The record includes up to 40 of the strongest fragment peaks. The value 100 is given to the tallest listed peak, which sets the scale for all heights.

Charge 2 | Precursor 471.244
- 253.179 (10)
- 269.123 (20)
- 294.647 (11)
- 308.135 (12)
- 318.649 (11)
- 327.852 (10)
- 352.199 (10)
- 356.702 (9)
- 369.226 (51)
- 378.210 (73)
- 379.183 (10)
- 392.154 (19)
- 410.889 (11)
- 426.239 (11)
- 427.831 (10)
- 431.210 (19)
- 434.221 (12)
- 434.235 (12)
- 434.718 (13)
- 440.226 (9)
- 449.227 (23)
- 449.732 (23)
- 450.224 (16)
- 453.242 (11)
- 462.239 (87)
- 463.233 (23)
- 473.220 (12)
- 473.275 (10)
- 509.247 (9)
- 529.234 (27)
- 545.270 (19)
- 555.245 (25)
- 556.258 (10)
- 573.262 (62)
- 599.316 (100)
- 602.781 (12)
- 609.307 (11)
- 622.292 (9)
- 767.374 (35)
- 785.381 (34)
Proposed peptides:
* [+57.0215]-ERETPPR - toss-up
* E[+57.0215]RETPPR - long shot
The fragments leave the site open.
Measured neutral mass: 940.473 Da
Peak assignments for the first candidate: y3 (369.226); y5 (599.316); y6^2 (378.210); b4 (573.262); b6 (767.374); y3-NH3 (352.199); y4-NH3 (453.242); b4-H2O (555.245); a4 (545.270); prec-H2O^2 (462.239)

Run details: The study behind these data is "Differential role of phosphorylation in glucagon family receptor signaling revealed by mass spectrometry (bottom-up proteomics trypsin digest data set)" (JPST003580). The sample derives from Homo sapiens. FreeStyle 293-F lysates; anti-FLAG (or streptavidin) enrichment on AssayMap Bravo; reduction, alkylation, trypsin/Lys-C digest; nanoElute C18 80 min gradient on timsTOF Pro, DDA-PASEF and DIA-PASEF; Mascot search and Skyline quantification. Proteolytic enzyme: trypsin.